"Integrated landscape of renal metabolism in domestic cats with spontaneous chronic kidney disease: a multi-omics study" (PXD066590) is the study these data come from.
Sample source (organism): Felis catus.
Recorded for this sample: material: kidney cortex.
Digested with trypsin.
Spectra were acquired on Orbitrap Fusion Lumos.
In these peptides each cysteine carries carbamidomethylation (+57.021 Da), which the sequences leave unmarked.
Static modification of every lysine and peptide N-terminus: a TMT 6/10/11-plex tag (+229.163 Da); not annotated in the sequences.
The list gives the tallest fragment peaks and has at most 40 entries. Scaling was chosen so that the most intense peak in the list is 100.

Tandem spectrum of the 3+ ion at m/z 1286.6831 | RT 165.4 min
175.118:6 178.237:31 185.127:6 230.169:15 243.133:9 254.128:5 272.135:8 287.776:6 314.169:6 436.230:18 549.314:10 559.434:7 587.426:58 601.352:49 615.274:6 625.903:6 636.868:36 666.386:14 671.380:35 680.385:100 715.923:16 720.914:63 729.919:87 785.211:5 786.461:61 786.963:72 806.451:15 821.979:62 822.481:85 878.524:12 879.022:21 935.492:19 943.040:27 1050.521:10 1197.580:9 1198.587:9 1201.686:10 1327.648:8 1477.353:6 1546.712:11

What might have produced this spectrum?
KPPTFGDASVIALELLNSGYEFDEGSIIFNR
Confidence in the match: 0.99

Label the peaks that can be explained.
175.118,y1 +R
436.230,y3 +FN
549.314,y4 +I
806.451,y7 +GSI
935.492,y8 +E
1050.521,y9 +D
1197.580,y10 +F
1546.712,y13 +GYE
587.426,b1 +K
1201.686,b7
601.352,b7++
636.868,b8++ +A
680.385,b9++ +S
729.919,b10++ +V
786.461,b11++ +I
821.979,b12++ +A
878.524,b13++ +L
943.040,b14++ +E
272.135,y2-NH3
671.380,b9-H2O++
720.914,b10-H2O++
559.434,a1
185.127,internal-IA
243.133,internal-LE
314.169,internal-ALE
615.274,internal-PPTFGD
230.169,intact tag
786.963,b11++ 13C
822.481,b12++ 13C
879.022,b13++ 13C
1198.587,y10 13C